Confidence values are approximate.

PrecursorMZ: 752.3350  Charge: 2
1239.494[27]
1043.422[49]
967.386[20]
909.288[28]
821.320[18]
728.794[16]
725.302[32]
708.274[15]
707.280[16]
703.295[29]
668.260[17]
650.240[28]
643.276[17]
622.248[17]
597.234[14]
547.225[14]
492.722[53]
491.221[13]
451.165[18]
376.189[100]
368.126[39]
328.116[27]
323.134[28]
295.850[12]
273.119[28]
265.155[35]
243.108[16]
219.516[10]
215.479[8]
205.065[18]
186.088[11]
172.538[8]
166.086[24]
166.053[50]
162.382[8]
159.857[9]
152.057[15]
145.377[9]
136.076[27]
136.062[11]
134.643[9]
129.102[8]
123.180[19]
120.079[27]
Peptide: M(+15.99)GYTQGANQSGQVF, 99%
Modifications: oxidation on M1; Elemental formula: C63H94N18O23S; Calculated monoisotopic mass: 1502.6460 Da; Intensity explained: 49%; Bonds covered: 7 of 13; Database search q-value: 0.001; From protein: Calponin-2 (CNN2, Q99439); Residues: 249-262; Order not fixed by the main ion series: M1-G2, T4-Q5, G6-A7, N8-Q9, S10-Q12
Assigned peaks:
F immonium: 120.079
Y immonium: 136.076
y1: 166.086
int(QG): 186.088
b2: 205.065
int(NQ): 243.108
y2: 265.155
int(QSG): 273.119
b3: 368.126
y3-NH3: 376.189
b4-H2O: 451.165
b5: 597.234
b7-H2O: 707.280
b7-NH3: 708.274
b7: 725.302
b8-H2O: 821.320
b9: 967.386
b12: 1239.494

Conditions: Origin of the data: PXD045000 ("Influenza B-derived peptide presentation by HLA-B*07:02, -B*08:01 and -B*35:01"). Derived from Homo sapiens. Which protease was used? None; the peptides were measured undigested. The instrument used was Q Exactive.